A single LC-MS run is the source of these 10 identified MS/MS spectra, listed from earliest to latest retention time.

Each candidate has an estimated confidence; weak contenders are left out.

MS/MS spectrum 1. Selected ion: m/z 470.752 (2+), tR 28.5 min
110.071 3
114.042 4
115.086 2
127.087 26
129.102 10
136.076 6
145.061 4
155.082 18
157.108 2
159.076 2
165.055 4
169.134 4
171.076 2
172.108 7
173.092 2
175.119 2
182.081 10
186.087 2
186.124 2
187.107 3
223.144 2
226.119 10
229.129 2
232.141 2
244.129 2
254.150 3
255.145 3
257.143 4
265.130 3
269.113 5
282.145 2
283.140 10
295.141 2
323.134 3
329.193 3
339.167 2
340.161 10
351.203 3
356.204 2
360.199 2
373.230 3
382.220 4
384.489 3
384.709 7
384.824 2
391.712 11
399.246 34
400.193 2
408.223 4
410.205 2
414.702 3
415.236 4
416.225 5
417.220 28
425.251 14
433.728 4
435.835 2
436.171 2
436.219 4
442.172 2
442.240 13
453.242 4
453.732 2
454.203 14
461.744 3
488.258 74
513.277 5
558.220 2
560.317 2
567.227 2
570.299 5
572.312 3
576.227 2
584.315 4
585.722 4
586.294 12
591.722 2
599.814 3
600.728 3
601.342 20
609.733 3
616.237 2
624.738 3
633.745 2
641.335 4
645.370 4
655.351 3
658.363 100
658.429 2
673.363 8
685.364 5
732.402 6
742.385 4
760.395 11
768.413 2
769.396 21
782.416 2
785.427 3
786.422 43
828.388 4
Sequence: GPQGIAGQRG, probability 0.90; else GPQGLAGQRG, probability 0.10
The I/L forms fit the peaks equally well.
Molecular formula: C38H65N15O13
Monoisotopic mass: 939.4886 Da
Identified fragments for the leading candidate:
- a2, 127.087
- b2, 155.082
- internal-QG, 186.087
- internal-PQ, 226.119
- y2, 232.141
- a3, 255.145
- b3-H2O, 265.130
- b3, 283.140
- b4-NH3, 323.134
- b4, 340.161
- y3, 360.199
- y4-NH3, 400.193
- y4, 417.220
- a5, 425.251
- y9-NH3++, 433.728
- b5-NH3, 436.219
- y9++, 442.240
- b5, 453.242
- prec-H2O++, 461.744
- y5, 488.258
- y6-NH3, 584.315
- y6, 601.342
- y7-NH3, 641.335
- y7, 658.363
- y8-NH3, 769.396
- y8, 786.422
Probably co-isolated: ITRGGSTSY [z=2] - y1 182.081, y2 269.113, b6 572.312, b7 673.363, b8 760.395, y8 828.388

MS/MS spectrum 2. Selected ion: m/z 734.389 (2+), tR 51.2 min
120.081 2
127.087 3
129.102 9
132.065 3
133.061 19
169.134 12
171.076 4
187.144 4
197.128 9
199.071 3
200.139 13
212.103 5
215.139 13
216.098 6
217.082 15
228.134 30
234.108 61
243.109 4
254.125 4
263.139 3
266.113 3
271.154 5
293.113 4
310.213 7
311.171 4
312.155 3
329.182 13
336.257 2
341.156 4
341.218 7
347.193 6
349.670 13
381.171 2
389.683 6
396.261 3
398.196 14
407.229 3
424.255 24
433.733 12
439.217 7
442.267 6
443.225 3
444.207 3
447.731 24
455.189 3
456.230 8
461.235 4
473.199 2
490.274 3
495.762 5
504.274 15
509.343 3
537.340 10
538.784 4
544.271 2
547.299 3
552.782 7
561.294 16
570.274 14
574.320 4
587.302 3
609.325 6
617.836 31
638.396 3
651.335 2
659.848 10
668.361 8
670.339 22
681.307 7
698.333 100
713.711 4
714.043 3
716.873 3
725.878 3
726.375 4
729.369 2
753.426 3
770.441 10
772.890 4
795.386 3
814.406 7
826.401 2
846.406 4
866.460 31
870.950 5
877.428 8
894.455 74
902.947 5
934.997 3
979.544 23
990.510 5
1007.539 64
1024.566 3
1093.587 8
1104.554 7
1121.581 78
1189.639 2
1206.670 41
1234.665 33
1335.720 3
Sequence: NRGQNQPVLNITN, probability 0.99
Molecular formula: C60H102N22O21
Monoisotopic mass: 1466.7590 Da
Identified fragments:
- y1, 133.061
- internal-PV-CO, 169.134
- internal-IT-CO, 187.144
- internal-PV, 197.128
- internal-LN-CO, 200.139
- internal-IT, 215.139
- y2-H2O, 216.098
- y2-NH3, 217.082
- internal-LN, 228.134
- y2, 234.108
- internal-QN, 243.109
- b2-NH3, 254.125
- b2, 271.154
- internal-PVL, 310.213
- y3-H2O, 329.182
- b6-NH3++, 341.156
- internal-LNI, 341.218
- y3, 347.193
- b6++, 349.670
- b7-NH3++, 389.683
- b7++, 398.196
- internal-PVLN, 424.255
- b8-NH3++, 439.217
- internal-LNIT, 442.267
- y4-H2O, 443.225
- y4-NH3, 444.207
- b8++, 447.731
- b4, 456.230
- y4, 461.235
- b9-NH3++, 495.762
- b9++, 504.274
- internal-PVLNI, 537.340
- b10-NH3++, 552.782
- b10++, 561.294
- b5, 570.274
- y5, 574.320
- b11-NH3++, 609.325
- b11++, 617.836
- b12-NH3++, 659.848
- b12++, 668.361
- a6, 670.339
- b6-NH3, 681.307
- b6, 698.333
- prec-NH3++, 725.878
- prec-NH3++ M+1, 726.375
- y7, 770.441
- b7, 795.386
- a8, 866.460
- b8-NH3, 877.428
- b8, 894.455
- a9, 979.544
- b9-NH3, 990.510
- b9, 1007.539
- a10, 1093.587
- b10-NH3, 1104.554
- b10, 1121.581
- a11, 1206.670
- b11, 1234.665
- b12, 1335.720

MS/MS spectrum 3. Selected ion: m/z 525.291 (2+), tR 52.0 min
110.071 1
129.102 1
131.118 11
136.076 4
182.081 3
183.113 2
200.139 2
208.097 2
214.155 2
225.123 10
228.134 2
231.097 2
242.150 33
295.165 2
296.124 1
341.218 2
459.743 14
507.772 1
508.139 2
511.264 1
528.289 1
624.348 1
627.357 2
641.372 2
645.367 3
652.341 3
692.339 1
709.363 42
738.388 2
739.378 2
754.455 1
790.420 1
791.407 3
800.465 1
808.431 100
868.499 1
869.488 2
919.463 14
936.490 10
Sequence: IQVGSRINY, probability 0.99
Molecular formula: C46H76N14O14
Monoisotopic mass: 1048.5665 Da
Identified fragments:
- imm. Y, 136.076
- y1, 182.081
- internal-QV-CO, 200.139
- a2, 214.155
- b2-NH3, 225.123
- internal-QV, 228.134
- b2, 242.150
- y2, 296.124
- b3, 341.218
- y8-H2O++, 459.743
- b6-NH3, 624.348
- b6, 641.372
- y5, 652.341
- y6-NH3, 692.339
- y6, 709.363
- b7, 754.455
- y7-H2O, 790.420
- y7-NH3, 791.407
- y7, 808.431
- b8, 868.499
- y8-NH3, 919.463
- y8, 936.490

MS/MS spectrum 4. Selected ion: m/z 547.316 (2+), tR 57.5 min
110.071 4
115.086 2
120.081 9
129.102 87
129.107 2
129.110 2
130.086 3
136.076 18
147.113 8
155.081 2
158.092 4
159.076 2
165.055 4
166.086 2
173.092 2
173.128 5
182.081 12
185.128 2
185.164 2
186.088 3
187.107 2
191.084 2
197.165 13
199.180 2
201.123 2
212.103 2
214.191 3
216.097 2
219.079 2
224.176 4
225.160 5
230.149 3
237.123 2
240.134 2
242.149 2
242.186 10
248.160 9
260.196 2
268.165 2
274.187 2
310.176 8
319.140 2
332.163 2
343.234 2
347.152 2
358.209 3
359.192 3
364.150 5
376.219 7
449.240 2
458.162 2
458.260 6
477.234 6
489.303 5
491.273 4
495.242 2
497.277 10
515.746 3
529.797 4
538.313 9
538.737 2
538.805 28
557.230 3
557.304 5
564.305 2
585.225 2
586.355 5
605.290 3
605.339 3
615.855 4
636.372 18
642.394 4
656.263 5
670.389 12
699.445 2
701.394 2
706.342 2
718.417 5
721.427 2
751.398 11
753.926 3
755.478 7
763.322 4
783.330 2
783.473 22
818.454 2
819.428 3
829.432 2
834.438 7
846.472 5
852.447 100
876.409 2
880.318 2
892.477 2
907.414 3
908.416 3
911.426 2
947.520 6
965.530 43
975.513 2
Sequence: KITDFLQTK, probability 0.99
Molecular formula: C50H84N12O15
Monoisotopic mass: 1092.6179 Da
Identified fragments:
- imm. F, 120.081
- y1-H2O, 129.102
- y1-NH3, 130.086
- y1, 147.113
- a2, 214.191
- b2-H2O, 224.176
- b2-NH3, 225.160
- y2-H2O, 230.149
- internal-LQ, 242.149
- b2, 242.186
- y2, 248.160
- y5-NH3++, 310.176
- b3, 343.234
- y3-H2O, 358.209
- y3-NH3, 359.192
- internal-TDF, 364.150
- y3, 376.219
- b4, 458.260
- internal-ITDF, 477.234
- y4, 489.303
- prec-H2O++, 538.313
- prec-NH3++, 538.805
- y5, 636.372
- b6-NH3, 701.394
- b6, 718.417
- y6, 751.398
- y7-H2O, 834.438
- b7, 846.472
- y7, 852.447
- b8, 947.520
- y8, 965.530

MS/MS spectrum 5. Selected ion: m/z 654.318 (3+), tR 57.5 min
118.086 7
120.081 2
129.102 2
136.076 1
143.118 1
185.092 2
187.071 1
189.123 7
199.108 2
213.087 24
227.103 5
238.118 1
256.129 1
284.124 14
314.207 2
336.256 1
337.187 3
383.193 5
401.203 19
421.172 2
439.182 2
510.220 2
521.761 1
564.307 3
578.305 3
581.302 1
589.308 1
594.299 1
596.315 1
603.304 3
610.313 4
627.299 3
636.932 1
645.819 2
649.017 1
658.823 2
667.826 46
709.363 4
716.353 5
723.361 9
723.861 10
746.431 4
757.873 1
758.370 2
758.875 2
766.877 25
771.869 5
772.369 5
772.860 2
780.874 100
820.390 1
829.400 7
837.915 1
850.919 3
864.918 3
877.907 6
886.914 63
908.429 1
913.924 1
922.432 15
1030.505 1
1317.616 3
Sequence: DSRSQGRFLGTEPEPDAV, probability 0.90
Molecular formula: C82H129N25O31
Monoisotopic mass: 1959.9286 Da
Identified fragments:
- y1, 118.086
- imm. F, 120.081
- internal-PD-CO, 185.092
- internal-DA, 187.071
- y2, 189.123
- internal-EP-CO, 199.108
- internal-PD, 213.087
- internal-EP, 227.103
- internal-PDA, 284.124
- y4-H2O, 383.193
- y4, 401.203
- internal-PEPD, 439.182
- internal-PEPDA, 510.220
- b11-H2O++, 594.299
- b11++, 603.304
- y6, 627.299
- b12-H2O++, 658.823
- b12++, 667.826
- b13++, 716.353
- y14++, 758.370
- y14++ M+1, 758.875
- b14-H2O++, 771.869
- b14-H2O++ M+1, 772.369
- b14++, 780.874
- b15-H2O++, 820.390
- b15++, 829.400
- b16-H2O++, 877.907
- b16++, 886.914
- b17-NH3++, 913.924
- b17++, 922.432
- b9-NH3, 1030.505
- b12-NH3, 1317.616

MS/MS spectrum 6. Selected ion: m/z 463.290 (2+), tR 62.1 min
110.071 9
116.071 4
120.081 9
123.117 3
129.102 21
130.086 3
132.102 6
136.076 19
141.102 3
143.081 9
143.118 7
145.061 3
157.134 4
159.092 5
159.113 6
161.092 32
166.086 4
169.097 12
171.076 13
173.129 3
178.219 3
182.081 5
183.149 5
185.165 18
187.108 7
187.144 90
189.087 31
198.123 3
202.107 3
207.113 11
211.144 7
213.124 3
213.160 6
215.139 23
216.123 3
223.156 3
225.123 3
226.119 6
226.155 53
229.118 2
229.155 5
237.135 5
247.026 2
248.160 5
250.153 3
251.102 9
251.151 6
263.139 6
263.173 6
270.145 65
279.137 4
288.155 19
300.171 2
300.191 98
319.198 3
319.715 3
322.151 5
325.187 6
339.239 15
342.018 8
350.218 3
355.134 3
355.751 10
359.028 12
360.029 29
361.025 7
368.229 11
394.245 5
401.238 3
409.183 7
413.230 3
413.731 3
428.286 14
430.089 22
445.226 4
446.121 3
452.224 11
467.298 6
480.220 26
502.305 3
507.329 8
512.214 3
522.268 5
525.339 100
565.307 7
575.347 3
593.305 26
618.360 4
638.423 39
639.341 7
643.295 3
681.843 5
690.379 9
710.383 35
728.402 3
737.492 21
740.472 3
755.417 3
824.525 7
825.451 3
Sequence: TSVLPKPAL, probability 0.99
Molecular formula: C43H76N10O12
Monoisotopic mass: 924.5644 Da
Identified fragments:
- y1, 132.102
- a2, 161.092
- b2-H2O, 171.076
- b2, 189.087
- y5++, 263.173
- b3-H2O, 270.145
- b3, 288.155
- y3, 300.191
- y6++, 319.715
- internal-LPK, 339.239
- internal-PKPA, 394.245
- b4, 401.238
- y4, 428.286
- y5, 525.339
- y6, 638.423
- y7, 737.492
- y8, 824.525

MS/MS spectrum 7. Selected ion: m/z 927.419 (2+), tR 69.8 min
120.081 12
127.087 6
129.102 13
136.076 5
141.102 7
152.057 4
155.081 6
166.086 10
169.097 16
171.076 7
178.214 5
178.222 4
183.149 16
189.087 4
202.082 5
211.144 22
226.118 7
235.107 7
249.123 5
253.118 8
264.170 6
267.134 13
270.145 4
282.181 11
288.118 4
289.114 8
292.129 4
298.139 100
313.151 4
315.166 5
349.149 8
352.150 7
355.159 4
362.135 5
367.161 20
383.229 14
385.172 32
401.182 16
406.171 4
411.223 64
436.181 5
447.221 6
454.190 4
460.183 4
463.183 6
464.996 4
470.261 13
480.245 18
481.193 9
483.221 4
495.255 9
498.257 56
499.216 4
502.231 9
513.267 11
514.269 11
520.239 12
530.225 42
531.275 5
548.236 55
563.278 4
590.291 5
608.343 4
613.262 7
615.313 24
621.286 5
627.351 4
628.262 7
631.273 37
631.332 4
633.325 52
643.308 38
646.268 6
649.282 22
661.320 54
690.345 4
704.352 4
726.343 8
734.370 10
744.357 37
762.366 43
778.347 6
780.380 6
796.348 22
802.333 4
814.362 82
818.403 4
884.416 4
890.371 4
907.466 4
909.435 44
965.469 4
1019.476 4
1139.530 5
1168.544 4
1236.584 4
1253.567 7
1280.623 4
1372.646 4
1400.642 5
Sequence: SSSKGSLGGGFSSGGFSGGSF, probability 0.90
Molecular formula: C79H116N22O30
Monoisotopic mass: 1852.8228 Da
Identified fragments:
- imm. F, 120.081
- y1, 166.086
- y2-H2O, 235.107
- y2, 253.118
- y3-H2O, 292.129
- y4-H2O, 349.149
- y4, 367.161
- y5-H2O, 436.181
- b5, 447.221
- y5, 454.190
- b8, 704.352
- b9-NH3, 744.357
- y9, 802.333
- b10, 818.403
- b11, 965.469
- b13, 1139.530
- b15, 1253.567
- a16, 1372.646
- b16, 1400.642

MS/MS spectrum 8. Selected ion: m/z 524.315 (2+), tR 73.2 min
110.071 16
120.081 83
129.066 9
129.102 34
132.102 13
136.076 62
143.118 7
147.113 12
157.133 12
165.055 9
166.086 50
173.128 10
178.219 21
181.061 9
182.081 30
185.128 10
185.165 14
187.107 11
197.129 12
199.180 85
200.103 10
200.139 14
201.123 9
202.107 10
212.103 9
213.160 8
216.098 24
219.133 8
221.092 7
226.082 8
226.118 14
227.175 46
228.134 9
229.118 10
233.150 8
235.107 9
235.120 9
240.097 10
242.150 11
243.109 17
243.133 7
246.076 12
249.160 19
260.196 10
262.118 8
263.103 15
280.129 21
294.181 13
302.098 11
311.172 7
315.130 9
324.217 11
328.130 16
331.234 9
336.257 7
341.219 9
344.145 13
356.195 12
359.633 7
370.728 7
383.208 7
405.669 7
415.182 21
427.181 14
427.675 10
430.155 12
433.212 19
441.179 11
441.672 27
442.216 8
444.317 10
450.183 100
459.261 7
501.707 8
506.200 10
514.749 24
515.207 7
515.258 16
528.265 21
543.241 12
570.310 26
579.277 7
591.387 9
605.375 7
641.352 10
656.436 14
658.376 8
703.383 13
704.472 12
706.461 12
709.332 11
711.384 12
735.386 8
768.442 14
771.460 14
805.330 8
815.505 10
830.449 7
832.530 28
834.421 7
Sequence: SQQLFLALK, probability 0.90
Molecular formula: C49H82N12O13
Monoisotopic mass: 1046.6124 Da
Identified fragments:
- imm. F, 120.081
- y1-H2O, 129.102
- y1, 147.113
- b2, 216.098
- y2, 260.196
- y3, 331.234
- y4, 444.317
- y5, 591.387
- y6, 704.472
- y7-NH3, 815.505
- y7, 832.530

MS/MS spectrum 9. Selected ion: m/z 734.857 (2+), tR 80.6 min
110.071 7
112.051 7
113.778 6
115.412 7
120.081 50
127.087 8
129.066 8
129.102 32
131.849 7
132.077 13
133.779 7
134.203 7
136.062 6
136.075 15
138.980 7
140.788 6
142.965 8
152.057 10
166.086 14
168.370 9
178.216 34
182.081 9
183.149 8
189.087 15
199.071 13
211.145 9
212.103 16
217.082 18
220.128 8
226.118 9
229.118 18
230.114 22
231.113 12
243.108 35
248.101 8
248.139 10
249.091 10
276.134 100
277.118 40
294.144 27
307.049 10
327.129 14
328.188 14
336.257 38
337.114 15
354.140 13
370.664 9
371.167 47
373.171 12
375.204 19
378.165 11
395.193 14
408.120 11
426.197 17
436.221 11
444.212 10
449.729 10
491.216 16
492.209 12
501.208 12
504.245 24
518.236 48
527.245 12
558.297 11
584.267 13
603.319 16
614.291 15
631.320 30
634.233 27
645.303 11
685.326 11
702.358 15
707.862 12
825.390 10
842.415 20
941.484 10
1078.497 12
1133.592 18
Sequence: NQQFLAGTVDTQF, probability 0.99
Molecular formula: C65H97N17O22
Monoisotopic mass: 1467.6994 Da
Identified fragments:
- imm. F, 120.081
- y1, 166.086
- internal-AGT-H2O, 212.103
- internal-AGT, 230.114
- b2, 243.108
- y2-H2O, 276.134
- y2-NH3, 277.118
- y2, 294.144
- b3-NH3, 354.140
- b3, 371.167
- internal-GTVD, 373.171
- y3-NH3, 378.165
- y3, 395.193
- internal-VDTQ, 444.212
- y4-H2O, 492.209
- b4-NH3, 501.208
- b4, 518.236
- b5-NH3, 614.291
- b5, 631.320
- b6-NH3, 685.326
- b6, 702.358
- b8-H2O, 842.415
- b9-H2O, 941.484

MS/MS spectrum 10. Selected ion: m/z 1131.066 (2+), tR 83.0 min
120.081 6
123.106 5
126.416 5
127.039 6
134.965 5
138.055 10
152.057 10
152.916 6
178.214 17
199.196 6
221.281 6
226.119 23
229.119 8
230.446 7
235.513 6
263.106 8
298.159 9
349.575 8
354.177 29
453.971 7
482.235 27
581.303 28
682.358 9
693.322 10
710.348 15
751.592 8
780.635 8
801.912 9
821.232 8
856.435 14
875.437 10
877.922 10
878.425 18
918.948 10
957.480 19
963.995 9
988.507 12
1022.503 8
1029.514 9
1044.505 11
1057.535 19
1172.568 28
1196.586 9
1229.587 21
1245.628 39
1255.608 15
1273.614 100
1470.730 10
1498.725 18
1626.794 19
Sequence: SEPWRLSTSQTPQQQVELF, probability 0.90
Molecular formula: C100H153N27O33
Monoisotopic mass: 2260.1124 Da
Identified fragments:
- imm. F, 120.081
- internal-PQQ, 354.177
- internal-PQQQ, 482.235
- internal-PQQQV, 581.303
- internal-PQQQVE, 710.348
- b7, 856.435
- b15++, 877.922
- b15++ M+1, 878.425
- b16-NH3++, 918.948
- b8, 957.480
- y8, 988.507
- b9, 1044.505
- b10, 1172.568
- b11-H2O, 1255.608
- b11, 1273.614
- a13, 1470.730
- b13, 1498.725
- b14, 1626.794

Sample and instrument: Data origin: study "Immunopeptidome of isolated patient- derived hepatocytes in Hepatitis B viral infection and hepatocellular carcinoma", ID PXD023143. The material is from Homo sapiens. The sample: extract: HLA-I bound peptides (immunoprecipitation). No protease digestion was performed before the peptides were measured. Acquisition details: instrument Orbitrap Fusion Lumos, fragmentation HCD.